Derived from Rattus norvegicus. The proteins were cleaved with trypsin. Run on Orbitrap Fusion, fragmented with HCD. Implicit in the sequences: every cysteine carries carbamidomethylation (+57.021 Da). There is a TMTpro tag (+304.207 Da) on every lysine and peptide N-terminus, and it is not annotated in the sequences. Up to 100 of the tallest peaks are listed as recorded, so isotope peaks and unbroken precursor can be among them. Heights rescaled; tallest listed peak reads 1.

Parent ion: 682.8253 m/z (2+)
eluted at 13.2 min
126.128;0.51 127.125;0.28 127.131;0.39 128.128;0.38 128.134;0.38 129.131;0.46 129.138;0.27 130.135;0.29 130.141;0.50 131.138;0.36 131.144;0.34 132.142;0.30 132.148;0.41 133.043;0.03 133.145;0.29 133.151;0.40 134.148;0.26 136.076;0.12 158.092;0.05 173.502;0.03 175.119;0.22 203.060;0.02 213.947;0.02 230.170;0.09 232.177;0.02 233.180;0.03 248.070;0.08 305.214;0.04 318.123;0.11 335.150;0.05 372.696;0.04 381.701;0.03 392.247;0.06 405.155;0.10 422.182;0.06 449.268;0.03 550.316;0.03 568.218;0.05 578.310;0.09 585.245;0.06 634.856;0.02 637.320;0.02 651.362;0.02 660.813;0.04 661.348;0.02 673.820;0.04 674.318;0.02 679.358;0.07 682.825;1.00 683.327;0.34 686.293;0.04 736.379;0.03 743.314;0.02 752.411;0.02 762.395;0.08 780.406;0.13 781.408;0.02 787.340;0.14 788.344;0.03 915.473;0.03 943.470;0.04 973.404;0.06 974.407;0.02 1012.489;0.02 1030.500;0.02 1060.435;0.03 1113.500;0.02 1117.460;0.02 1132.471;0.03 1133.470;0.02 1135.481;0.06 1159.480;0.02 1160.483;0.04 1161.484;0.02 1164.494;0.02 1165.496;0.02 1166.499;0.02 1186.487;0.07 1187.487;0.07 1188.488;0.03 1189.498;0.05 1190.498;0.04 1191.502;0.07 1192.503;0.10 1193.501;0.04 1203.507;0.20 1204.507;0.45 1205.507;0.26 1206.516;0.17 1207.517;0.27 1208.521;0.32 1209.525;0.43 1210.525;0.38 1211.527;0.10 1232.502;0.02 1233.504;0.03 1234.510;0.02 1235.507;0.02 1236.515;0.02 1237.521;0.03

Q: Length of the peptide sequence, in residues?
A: Residue count: 9.

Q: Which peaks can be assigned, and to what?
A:
- 175.119: y1 +R
- 335.150: y2 +C
- 422.182: y3 +S
- 585.245: y4 +Y
- 686.293: y5 +T
- 787.340: y6 +T
- 973.404: y8 +GE
- 392.247: b1 +S
- 449.268: b2 +G
- 578.310: b3 +E
- 679.358: b4 +T
- 780.406: b5 +T
- 943.470: b6 +Y
- 1030.500: b7 +S
- 158.092: y1-NH3
- 318.123: y2-NH3
- 405.155: y3-NH3
- 568.218: y4-NH3
- 661.348: b4-H2O
- 762.395: b5-H2O
- 1012.489: b7-H2O
- 550.316: a3
- 651.362: a4
- 752.411: a5
- 915.473: a6
- 673.820: p-H2O 2+
- 682.825: p 2+
- 133.043: imm(C(cam))
- 136.076: imm(Y)
- 305.214: intact tag
- 126.128: tag reporter
- 127.125: tag reporter
- 127.131: tag reporter
- 128.128: tag reporter
- 128.134: tag reporter
- 129.131: tag reporter
- 129.138: tag reporter
- 130.135: tag reporter
- 130.141: tag reporter
- 131.138: tag reporter
- 131.144: tag reporter
- 132.142: tag reporter
- 132.148: tag reporter
- 133.145: tag reporter
- 133.151: tag reporter
- 134.148: tag reporter
- 674.318: p-H2O 2+ isotope
- 683.327: p 2+ isotope
- 781.408: b5 isotope
- 788.344: y6 isotope
- 974.407: y8 isotope

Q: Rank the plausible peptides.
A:
#1 SGETTYSCR | firm, 99%

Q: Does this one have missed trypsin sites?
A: No missed cleavages.